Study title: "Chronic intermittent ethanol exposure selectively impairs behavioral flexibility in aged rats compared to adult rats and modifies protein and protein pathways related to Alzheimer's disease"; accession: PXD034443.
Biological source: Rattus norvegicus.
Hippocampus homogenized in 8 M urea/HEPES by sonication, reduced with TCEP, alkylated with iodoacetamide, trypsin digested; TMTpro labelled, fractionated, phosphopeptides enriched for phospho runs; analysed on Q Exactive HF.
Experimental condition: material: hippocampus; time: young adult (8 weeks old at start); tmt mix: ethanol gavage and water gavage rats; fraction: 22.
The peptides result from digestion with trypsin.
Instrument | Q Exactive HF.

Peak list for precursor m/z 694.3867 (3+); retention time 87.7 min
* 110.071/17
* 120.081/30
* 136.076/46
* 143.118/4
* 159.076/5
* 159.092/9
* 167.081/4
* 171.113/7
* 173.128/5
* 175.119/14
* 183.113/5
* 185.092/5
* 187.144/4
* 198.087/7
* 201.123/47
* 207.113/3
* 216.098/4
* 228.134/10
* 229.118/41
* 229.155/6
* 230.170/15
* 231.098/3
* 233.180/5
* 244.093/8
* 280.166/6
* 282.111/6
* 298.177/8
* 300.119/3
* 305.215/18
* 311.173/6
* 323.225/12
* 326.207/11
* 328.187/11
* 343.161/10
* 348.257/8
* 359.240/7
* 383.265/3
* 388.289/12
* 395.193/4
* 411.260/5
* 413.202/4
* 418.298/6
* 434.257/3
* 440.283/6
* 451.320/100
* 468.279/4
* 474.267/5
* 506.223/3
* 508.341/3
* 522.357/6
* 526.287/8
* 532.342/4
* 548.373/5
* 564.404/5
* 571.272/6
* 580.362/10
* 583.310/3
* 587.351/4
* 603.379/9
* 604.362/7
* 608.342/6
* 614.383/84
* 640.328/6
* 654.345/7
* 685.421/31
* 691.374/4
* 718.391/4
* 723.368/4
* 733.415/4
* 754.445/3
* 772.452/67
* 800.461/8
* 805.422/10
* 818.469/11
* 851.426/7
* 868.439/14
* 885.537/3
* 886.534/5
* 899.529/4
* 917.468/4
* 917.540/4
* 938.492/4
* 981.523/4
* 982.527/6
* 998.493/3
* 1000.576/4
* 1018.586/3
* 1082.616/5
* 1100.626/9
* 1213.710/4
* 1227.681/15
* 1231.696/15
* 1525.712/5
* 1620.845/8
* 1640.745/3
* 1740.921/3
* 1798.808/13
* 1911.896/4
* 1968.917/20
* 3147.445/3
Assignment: DLVQDPSLLGGTISAYK[+304.2071]
Conf.: almost certain
Alternatives: none close
Chemical formula: C87[13C]7H154N20[15N]2O30; Calculated monoisotopic mass: 2080.1377 Da; Error: +0.3 ppm; Share of listed intensity explained: 56%; Bond coverage: 10 of 16; Protein match: Gephyrin (Gphn, Q03555); Measured neutral mass: 2080.138 Da; Order not fixed by the main ion series: D1-L2, Q4-D5, P6-L8, G10-T12
Identified fragments: 451.320 y1; 614.383 y2; 685.421 y3; 772.452 y4; 885.537 y5; 1100.626 y8; 1213.710 y9; 229.118 b2; 328.187 b3; 571.272 b5; 868.439 b8; 981.523 b9; 754.445 y4-H2O; 1082.616 y8-H2O; 201.123 a2; 143.118 int(LG-CO); 159.076 int(GT); 167.081 int(PS-H2O); 171.113 int(LG); 185.092 int(PS); 198.087 int(GGT-H2O); 216.098 int(GGT); 228.134 int(VQ); 244.093 int(QD); 280.166 int(PSL-H2O); 298.177 int(PSL); 300.119 int(DPS); 343.161 int(VQD); 411.260 int(PSLL); 413.202 int(DPSL); 468.279 int(PSLLG); 136.076 imm(Y); 305.215 whole tag